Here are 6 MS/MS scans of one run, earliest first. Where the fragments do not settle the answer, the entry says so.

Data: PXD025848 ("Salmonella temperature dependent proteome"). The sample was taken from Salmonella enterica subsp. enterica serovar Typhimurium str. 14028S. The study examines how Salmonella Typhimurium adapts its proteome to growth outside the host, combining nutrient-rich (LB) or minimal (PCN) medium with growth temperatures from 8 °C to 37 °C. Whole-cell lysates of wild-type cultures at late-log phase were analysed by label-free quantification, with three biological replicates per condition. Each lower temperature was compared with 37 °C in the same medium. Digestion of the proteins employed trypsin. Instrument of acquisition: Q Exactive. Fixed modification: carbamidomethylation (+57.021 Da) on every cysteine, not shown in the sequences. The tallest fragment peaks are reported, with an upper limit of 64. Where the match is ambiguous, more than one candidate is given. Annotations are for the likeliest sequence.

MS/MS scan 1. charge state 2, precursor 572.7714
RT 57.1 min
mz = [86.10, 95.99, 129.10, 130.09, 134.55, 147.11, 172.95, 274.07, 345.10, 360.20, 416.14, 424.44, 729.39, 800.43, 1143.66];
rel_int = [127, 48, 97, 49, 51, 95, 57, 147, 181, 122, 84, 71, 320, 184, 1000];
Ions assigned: 360.20 y3; 729.39 y7; 800.43 y8; 274.07 b2; 345.10 b3; 416.14 b4; 86.10 Imm-L/I
Match: [+43.0058]-DDAAGQAIANR - toss-up, 40%

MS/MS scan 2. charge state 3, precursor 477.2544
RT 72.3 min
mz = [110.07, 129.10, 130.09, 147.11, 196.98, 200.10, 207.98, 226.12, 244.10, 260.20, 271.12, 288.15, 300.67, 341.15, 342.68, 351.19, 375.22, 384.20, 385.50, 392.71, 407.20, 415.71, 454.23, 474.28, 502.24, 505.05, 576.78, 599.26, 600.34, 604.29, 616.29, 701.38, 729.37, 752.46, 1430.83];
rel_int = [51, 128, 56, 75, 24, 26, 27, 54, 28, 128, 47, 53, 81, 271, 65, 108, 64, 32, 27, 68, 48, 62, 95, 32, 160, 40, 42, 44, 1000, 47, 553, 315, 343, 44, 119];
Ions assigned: 147.11 y1; 260.20 y2; 375.22 y3; 600.34 y5; 300.67 y5²⁺; 701.38 y6; 351.19 y6²⁺; 288.15 b2; 502.24 b4; 616.29 b5; 729.37 b6; 415.71 b7²⁺; 129.10 y1-H2O; 130.09 y1-NH3; 342.68 y6-NH3²⁺; 271.12 b2-NH3; 599.26 b5-NH3; 407.20 b7-NH3²⁺; 576.78 b10-H2O²⁺; 226.12 int PQ; 341.15 int PQD; 454.23 int PQDL
Match: MRVN[+0.9840]NLTPQDLK - very likely, 90%; MRVNN[+0.9840]LTPQDLK - long shot, 5%
Positional isomers that this scan does not fully resolve.
Formula: C60H104N18O20S | Calculated monoisotopic mass: 1428.7395 Da

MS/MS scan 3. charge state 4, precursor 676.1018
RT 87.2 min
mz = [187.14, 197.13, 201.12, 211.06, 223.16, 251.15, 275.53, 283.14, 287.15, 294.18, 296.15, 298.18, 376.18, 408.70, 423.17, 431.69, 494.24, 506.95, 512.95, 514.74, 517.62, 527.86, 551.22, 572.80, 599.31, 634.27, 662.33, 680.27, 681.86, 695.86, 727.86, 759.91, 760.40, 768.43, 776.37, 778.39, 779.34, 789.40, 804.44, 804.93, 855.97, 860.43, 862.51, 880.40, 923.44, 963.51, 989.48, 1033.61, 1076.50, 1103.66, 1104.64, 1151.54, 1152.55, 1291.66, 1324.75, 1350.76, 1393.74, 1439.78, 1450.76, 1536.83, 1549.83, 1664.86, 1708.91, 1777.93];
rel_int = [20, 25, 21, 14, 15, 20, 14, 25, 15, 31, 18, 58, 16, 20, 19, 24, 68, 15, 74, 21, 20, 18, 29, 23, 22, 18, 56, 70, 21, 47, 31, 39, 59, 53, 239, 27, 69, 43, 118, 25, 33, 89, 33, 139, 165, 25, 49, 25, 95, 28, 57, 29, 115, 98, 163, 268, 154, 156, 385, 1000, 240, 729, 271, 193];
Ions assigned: 294.18 y2; 1393.74 y13; 1450.76 y14; 1549.83 y15; 1664.86 y16; 1777.93 y17; 251.15 b2; 494.24 b5; 296.15 b6²⁺; 662.33 b7; 776.37 b8; 923.44 b9; 1151.54 b11; 287.15 b6-H2O²⁺; 223.16 a2; 283.14 int PAN; 376.18 int FLD; 1152.55 b11 iso1
Match: LHGGEPANFLDVGGGATKERVTEAFK selected as M+1 - very likely, 90%
Formula: C119H186N34O38 | Calculated monoisotopic mass: 2699.3667 Da

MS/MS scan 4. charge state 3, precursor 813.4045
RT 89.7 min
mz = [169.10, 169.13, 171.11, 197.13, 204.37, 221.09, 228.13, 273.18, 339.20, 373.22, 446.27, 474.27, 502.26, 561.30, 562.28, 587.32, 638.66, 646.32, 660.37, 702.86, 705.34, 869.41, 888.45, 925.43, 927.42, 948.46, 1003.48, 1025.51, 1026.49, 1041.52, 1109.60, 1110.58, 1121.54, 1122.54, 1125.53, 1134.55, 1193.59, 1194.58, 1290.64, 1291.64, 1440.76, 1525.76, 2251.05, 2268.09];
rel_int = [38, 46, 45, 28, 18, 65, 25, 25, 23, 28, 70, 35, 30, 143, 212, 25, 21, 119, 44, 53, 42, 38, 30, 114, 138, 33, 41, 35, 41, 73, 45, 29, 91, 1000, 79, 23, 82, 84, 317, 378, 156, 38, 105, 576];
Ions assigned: 446.27 y4; 561.30 y5; 660.37 y6; 888.45 y8; 1003.48 y9; 948.46 y16²⁺; 1041.52 y18²⁺; 2268.09 y20; 1134.55 y20²⁺; 171.11 b2; 228.13 b3; 1109.60 b11; 2251.05 y20-NH3
Match: AVGESVARPLEYYDNNVN[+0.9840]GTLR - very likely, 90%
Formula: C105H164N30O37 | Calculated monoisotopic mass: 2437.1874 Da

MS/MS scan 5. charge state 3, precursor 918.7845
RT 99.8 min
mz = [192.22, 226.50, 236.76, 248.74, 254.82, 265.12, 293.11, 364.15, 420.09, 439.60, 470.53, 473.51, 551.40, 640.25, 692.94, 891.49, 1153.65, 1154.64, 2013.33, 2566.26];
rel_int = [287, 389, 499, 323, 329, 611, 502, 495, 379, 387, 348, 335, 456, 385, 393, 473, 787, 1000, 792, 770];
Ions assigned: 1153.65 y10; 293.11 b2; 364.15 b3; 265.12 a2
Match: EYAYWMEGVETLQPGQQNQRVVK selected as M+1 - long shot, 35%; EYAYWMEGVETLQPGQQN[+0.9840]QRVVK - long shot, 10%
The 1 Da shift has two readings: isotope or deamidation.

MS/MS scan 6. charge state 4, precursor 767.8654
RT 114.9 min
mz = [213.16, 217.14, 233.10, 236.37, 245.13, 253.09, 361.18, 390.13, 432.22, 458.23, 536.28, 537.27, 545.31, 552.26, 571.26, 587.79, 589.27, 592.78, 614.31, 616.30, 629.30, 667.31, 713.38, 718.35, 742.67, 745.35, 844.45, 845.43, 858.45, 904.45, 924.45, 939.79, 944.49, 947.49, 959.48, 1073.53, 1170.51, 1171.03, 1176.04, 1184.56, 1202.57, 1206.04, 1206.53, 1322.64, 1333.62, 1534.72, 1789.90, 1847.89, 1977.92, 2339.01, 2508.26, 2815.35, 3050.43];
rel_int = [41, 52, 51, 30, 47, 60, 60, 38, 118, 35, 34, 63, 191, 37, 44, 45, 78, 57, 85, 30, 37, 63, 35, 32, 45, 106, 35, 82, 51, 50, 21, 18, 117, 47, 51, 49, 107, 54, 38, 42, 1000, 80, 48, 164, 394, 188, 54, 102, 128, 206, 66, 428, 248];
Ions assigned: 361.18 y3; 432.22 y4; 545.31 y5; 844.45 y8; 959.48 y9; 2815.35 y26; 253.09 b2; 616.30 b17³⁺; 1977.92 b18; 2339.01 b21
Match: DHGDSFRTLESGRAVAFMMDDALLAGER selected as M+1 - very likely, 90%
Formula: C129H203N39O44S2 | Calculated monoisotopic mass: 3066.4288 Da